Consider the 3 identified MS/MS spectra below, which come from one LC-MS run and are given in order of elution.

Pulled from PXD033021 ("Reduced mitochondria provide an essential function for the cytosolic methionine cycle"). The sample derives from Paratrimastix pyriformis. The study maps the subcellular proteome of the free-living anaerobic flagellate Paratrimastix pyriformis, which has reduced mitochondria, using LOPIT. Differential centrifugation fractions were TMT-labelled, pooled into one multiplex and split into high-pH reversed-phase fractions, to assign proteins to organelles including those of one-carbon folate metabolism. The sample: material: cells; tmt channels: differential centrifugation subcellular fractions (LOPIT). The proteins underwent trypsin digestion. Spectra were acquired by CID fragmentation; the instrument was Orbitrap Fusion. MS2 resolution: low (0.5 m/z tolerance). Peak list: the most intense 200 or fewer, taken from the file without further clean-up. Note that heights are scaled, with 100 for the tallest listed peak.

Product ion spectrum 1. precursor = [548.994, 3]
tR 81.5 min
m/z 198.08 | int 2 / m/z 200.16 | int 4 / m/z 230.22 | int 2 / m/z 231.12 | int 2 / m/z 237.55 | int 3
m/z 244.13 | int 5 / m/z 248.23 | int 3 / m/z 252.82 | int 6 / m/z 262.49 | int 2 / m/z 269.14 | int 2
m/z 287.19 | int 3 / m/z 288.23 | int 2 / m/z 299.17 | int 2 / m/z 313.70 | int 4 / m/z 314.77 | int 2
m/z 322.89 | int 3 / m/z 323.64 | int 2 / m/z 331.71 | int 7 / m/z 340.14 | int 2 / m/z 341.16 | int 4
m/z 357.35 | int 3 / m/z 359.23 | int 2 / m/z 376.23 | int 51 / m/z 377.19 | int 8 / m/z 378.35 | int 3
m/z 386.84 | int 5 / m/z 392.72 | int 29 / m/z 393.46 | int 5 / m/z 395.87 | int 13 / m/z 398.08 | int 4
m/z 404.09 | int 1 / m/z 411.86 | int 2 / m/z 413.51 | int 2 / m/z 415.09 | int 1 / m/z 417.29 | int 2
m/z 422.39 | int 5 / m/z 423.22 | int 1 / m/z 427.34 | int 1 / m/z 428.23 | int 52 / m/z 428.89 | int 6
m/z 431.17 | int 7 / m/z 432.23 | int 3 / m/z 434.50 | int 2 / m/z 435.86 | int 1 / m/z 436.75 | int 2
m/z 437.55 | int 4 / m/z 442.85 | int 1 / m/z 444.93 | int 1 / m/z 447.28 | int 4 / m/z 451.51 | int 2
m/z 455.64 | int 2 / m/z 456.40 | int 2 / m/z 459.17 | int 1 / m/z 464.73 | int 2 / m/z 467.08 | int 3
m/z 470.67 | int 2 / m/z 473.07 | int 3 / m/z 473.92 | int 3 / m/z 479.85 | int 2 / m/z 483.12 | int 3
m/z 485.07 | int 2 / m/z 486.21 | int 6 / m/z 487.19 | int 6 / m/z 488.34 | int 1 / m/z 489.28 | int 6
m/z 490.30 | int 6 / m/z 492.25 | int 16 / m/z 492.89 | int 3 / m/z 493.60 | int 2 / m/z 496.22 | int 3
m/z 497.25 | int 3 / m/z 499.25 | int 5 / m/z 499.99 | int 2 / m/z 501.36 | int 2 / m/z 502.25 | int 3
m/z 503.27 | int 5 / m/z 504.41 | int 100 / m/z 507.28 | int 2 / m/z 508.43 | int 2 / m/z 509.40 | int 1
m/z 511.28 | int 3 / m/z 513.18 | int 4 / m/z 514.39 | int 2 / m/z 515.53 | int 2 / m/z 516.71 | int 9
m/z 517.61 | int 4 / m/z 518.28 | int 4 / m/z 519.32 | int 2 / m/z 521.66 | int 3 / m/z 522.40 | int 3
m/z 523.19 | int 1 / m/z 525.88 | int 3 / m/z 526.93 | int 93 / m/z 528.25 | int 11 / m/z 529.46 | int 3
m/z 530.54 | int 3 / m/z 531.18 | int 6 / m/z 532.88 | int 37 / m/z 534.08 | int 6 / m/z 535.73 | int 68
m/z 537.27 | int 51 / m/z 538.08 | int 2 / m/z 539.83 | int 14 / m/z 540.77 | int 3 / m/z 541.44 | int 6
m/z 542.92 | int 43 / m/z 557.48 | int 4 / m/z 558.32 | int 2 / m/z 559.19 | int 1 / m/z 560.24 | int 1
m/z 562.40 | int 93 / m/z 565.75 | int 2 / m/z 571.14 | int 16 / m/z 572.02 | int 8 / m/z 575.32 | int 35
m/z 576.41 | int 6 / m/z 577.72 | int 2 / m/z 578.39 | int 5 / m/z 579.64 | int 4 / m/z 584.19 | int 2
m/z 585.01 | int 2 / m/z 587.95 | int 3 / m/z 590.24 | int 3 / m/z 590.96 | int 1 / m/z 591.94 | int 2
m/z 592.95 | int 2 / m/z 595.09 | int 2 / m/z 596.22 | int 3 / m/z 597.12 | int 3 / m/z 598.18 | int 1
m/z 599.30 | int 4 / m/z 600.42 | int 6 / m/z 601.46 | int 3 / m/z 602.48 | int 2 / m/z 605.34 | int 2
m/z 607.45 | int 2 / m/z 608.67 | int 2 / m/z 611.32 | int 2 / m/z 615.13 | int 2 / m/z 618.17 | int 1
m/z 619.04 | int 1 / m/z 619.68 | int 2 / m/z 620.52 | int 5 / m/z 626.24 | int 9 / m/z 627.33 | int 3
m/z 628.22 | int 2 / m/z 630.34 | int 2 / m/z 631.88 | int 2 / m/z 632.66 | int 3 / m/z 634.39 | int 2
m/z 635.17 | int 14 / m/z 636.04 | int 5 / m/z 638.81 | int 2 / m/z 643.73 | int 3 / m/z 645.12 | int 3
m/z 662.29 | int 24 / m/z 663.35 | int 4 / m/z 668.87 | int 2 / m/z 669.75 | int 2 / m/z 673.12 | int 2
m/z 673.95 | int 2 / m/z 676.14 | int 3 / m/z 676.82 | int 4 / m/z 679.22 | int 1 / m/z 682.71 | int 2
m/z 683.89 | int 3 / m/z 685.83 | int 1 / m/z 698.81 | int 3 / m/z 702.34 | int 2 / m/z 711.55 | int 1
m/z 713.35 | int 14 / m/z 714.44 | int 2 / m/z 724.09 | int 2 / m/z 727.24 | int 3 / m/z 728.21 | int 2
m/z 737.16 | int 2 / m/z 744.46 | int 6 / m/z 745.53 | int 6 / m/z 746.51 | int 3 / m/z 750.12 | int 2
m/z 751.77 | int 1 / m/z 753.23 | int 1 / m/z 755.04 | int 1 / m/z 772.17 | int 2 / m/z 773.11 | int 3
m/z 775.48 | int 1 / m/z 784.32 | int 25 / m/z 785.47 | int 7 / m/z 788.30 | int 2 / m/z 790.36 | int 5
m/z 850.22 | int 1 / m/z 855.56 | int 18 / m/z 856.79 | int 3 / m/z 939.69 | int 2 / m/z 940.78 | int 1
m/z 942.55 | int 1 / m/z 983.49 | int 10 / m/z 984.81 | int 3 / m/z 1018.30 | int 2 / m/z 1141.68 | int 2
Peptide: [+229.1629]-LEGALAAQSAQK[+229.1629]
Confidence: 99%
Calculated monoisotopic mass: 1643.9612 Da
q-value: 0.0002
Fragment ions:
m/z 376.23: y_1
m/z 377.19: y_1 M+1
m/z 392.72: b_6++
m/z 395.87: y_5++
m/z 428.23: b_7++
m/z 492.25: b_8++
m/z 504.41: y_2
m/z 511.28: b_3-H2O
m/z 526.93: b_9-H2O++
m/z 535.73: b_9++
m/z 542.92: precursor-H2O+++
m/z 562.40: b_10-H2O++
m/z 571.14: b_10++
m/z 575.32: y_3
m/z 576.41: y_3 M+1
m/z 626.24: b_11-H2O++
m/z 635.17: b_11++
m/z 662.29: y_4
m/z 663.35: y_4 M+1
m/z 713.35: b_5
m/z 714.44: b_5 M+1
m/z 784.32: b_6
m/z 785.47: b_6 M+1
m/z 790.36: y_5
m/z 855.56: b_7
m/z 983.49: b_8

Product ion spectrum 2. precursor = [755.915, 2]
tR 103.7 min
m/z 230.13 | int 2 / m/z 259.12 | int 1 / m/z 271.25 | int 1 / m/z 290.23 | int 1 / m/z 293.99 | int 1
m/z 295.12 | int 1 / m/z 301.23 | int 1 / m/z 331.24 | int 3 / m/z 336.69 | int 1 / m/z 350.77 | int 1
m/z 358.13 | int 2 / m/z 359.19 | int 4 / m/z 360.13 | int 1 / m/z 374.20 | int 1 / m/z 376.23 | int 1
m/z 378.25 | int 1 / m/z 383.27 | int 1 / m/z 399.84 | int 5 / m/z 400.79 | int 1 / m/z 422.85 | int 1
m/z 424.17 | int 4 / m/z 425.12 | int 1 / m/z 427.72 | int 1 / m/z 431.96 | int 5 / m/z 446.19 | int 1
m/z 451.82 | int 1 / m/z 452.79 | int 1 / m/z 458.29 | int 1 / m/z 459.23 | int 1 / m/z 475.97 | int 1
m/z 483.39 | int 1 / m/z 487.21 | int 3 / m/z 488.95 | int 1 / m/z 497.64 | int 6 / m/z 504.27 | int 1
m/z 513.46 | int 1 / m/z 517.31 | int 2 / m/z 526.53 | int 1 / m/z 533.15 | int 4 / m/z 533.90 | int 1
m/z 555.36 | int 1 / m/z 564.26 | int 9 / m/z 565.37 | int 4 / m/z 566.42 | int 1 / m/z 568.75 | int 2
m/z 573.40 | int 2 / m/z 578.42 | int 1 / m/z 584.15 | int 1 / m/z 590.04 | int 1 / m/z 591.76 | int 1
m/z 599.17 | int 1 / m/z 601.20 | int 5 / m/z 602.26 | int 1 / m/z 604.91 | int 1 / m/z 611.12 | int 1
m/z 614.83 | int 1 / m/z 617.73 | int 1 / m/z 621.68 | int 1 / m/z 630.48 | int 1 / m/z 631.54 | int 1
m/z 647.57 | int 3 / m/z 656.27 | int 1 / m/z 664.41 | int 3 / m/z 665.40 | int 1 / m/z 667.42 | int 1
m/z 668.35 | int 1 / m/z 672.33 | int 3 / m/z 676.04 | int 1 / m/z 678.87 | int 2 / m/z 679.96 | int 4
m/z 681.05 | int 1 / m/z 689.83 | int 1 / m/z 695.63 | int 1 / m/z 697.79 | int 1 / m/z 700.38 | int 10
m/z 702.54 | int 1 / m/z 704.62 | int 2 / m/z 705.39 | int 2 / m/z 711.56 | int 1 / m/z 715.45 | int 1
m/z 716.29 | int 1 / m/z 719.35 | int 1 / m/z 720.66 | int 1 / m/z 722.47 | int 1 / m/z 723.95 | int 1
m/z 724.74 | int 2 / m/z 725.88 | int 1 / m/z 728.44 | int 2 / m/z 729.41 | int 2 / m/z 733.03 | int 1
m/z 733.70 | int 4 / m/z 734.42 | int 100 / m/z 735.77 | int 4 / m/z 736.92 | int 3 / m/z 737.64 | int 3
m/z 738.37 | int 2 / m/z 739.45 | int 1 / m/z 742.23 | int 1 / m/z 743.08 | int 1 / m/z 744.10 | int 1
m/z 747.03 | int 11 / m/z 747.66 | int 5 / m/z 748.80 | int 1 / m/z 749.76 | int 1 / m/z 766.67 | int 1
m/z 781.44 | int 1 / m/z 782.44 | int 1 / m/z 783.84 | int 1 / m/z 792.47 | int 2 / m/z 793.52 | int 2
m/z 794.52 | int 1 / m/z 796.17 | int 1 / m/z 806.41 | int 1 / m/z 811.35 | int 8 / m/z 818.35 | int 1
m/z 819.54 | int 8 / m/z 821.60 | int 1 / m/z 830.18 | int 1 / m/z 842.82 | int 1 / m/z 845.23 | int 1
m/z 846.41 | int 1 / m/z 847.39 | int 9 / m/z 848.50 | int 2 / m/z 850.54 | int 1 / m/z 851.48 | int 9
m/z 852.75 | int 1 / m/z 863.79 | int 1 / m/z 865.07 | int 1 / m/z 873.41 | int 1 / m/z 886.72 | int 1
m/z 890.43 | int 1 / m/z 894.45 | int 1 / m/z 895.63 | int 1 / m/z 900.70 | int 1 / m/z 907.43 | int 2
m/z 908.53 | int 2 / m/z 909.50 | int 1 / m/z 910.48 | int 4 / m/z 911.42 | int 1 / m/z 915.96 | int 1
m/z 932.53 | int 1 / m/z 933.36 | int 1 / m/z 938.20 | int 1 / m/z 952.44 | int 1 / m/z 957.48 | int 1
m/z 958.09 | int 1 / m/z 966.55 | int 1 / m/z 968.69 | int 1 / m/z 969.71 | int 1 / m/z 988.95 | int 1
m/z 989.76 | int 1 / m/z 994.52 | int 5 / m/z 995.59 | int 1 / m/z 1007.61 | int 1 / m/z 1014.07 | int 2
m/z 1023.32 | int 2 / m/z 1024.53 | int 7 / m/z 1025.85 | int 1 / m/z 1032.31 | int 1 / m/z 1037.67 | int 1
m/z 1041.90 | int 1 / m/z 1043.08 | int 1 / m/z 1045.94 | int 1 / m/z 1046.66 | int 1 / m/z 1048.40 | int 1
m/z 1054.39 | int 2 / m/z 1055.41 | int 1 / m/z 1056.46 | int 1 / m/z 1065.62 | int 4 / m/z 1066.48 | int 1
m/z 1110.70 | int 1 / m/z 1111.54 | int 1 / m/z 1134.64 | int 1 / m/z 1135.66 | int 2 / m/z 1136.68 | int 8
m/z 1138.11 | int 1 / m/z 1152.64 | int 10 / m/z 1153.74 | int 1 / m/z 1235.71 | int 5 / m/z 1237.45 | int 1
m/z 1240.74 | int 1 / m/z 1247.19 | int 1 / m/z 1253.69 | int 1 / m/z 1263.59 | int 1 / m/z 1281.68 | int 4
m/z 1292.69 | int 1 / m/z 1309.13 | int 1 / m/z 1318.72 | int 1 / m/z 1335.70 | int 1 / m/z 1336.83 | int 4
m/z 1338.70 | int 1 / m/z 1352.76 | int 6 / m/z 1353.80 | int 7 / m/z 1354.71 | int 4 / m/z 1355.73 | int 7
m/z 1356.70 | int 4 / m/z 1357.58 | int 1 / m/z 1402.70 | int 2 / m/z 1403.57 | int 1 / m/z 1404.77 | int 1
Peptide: [+229.1629]-EQNVFFAAVTR
Confidence: 99%
Calculated monoisotopic mass: 1509.8143 Da
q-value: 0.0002
Fragment ions:
m/z 331.24: a_1
m/z 359.19: b_1
m/z 360.13: b_1 M+1
m/z 487.21: b_2
m/z 517.31: y_5
m/z 573.40: a_3
m/z 601.20: b_3
m/z 602.26: b_3 M+1
m/z 664.41: y_6
m/z 665.40: y_6 M+1
m/z 672.33: a_4
m/z 700.38: b_4
m/z 747.03: precursor-H2O++
m/z 811.35: y_7
m/z 819.54: a_5
m/z 847.39: b_5
m/z 848.50: b_5 M+1
m/z 910.48: y_8
m/z 911.42: y_8 M+1
m/z 994.52: b_6
m/z 995.59: b_6 M+1
m/z 1024.53: y_9
m/z 1065.62: b_7
m/z 1066.48: b_7 M+1
m/z 1136.68: b_8
m/z 1152.64: y_10
m/z 1153.74: y_10 M+1
m/z 1235.71: b_9
m/z 1336.83: b_10

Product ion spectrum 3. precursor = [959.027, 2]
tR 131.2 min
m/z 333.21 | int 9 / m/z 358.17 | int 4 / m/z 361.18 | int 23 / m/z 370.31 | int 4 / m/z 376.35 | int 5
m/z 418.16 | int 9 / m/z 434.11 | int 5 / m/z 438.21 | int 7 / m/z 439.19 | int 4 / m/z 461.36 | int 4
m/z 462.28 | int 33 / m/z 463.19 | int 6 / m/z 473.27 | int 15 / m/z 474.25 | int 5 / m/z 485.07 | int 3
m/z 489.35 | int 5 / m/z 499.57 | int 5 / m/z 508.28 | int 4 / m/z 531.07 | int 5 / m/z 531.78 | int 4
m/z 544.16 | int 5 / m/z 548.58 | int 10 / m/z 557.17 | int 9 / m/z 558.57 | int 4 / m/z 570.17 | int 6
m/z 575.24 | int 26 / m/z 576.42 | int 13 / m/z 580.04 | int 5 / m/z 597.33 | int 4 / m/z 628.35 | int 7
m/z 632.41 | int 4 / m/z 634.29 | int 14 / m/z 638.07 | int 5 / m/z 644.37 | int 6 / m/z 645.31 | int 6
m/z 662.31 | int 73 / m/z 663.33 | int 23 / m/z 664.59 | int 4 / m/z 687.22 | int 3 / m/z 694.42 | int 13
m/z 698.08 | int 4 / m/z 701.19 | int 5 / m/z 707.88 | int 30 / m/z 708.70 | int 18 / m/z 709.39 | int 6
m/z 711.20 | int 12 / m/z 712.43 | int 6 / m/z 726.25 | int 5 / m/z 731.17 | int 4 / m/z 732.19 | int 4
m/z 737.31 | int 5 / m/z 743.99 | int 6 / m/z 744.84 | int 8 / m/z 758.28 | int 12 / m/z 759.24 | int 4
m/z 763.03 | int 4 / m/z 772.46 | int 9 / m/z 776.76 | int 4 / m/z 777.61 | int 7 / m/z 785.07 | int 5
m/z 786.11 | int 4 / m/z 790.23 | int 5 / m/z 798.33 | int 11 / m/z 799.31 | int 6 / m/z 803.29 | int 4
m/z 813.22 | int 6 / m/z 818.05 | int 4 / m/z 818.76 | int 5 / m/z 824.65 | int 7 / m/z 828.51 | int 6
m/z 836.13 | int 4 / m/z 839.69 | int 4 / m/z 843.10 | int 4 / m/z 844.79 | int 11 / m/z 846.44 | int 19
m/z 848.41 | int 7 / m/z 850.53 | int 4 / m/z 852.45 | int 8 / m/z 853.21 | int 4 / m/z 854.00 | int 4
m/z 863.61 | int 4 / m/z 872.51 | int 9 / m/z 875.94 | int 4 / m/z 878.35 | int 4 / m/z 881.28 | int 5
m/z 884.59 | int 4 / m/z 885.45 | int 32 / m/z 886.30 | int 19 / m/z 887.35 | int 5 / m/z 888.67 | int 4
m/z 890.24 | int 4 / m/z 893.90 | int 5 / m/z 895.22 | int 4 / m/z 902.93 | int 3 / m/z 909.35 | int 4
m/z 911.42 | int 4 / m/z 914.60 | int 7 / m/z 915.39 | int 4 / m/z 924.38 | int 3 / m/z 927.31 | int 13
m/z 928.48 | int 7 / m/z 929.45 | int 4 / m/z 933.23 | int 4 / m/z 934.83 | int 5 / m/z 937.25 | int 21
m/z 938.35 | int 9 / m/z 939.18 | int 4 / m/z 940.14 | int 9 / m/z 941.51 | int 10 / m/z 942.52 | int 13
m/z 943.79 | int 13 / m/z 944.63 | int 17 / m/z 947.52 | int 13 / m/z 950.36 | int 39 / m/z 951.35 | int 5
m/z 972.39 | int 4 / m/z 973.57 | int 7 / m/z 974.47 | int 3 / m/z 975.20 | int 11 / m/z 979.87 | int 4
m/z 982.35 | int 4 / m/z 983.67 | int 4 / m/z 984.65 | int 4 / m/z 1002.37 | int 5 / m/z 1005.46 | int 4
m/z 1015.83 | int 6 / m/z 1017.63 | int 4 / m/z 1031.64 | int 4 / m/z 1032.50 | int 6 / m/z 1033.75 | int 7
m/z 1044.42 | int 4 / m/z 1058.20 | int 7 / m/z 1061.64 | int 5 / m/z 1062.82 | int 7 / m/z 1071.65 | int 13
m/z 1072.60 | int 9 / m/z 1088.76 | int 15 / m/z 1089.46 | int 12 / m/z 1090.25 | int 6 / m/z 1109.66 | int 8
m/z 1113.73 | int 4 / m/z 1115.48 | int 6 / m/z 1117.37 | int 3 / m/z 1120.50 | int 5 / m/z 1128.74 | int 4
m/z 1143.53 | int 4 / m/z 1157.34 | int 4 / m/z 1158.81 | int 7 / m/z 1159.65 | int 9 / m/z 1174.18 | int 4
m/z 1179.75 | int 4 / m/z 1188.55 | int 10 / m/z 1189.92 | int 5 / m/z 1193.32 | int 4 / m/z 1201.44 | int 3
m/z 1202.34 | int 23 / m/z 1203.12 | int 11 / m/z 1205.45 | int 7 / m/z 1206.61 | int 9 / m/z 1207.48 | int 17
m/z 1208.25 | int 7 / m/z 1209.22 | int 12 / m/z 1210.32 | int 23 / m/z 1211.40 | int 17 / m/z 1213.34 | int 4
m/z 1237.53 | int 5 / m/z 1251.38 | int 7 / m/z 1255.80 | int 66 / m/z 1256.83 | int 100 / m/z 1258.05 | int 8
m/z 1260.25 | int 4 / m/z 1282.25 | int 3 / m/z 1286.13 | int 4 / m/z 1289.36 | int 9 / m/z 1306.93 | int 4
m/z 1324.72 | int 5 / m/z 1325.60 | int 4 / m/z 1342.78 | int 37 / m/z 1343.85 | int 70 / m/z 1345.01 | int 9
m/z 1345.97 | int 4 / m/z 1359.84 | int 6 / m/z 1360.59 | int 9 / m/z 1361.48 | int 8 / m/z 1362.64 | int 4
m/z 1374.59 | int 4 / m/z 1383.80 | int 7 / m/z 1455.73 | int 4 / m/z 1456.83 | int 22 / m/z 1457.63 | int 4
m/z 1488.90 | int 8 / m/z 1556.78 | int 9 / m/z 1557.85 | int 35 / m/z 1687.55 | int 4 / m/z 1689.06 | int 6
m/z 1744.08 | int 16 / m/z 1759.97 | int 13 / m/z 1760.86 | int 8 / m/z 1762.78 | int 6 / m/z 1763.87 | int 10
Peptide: [+229.1629]-MTLSPSWSSPALAALR
Confidence: 99%
Calculated monoisotopic mass: 1916.0393 Da
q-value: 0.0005
Fragment ions:
m/z 333.21: a_1
m/z 361.18: b_1
m/z 462.28: b_2
m/z 463.19: b_2 M+1
m/z 575.24: b_3
m/z 576.42: b_3 M+1
m/z 597.33: y_6-NH3
m/z 634.29: a_4
m/z 644.37: b_4-H2O
m/z 662.31: b_4
m/z 663.33: b_4 M+1
m/z 694.42: y_7-NH3
m/z 798.33: y_8
m/z 799.31: y_8 M+1
m/z 828.51: b_6-H2O
m/z 846.44: b_6
m/z 885.45: y_9
m/z 886.30: y_9 M+1
m/z 950.36: precursor-H2O++
m/z 1032.50: b_7
m/z 1071.65: y_10
m/z 1072.60: y_10 M+1
m/z 1188.55: b_9-H2O
m/z 1206.61: b_9
m/z 1255.80: y_12
m/z 1324.72: y_13-H2O
m/z 1342.78: y_13
m/z 1374.59: b_11
m/z 1455.73: y_14
m/z 1556.78: y_15